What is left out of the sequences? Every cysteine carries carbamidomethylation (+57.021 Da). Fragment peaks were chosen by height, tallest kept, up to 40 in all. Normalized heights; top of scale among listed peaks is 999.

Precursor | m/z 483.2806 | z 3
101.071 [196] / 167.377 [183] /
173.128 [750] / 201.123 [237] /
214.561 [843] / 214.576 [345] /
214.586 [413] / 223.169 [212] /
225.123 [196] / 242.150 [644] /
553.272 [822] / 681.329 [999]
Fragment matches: 553.272 y4 | 681.329 y5 | 201.123 b2 | 173.128 a2 | 242.150 internal-LQ | 101.071 imm(Q)
Top candidate: SLVLQLIQSYQR [90%]
PTMs: none
Calculated monoisotopic mass: 1446.8195 Da
Precursor mass error: +0.3 ppm
Bond coverage: 3 of 11
Taxon: Mus musculus
Order not fixed by the main ion series: S1-L2, V3-I7, S9-R12

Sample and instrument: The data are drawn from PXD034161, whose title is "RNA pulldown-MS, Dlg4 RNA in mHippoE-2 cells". Taxonomy: Mus musculus. The proteins underwent trypsin digestion. Instrument of acquisition: Q Exactive HF.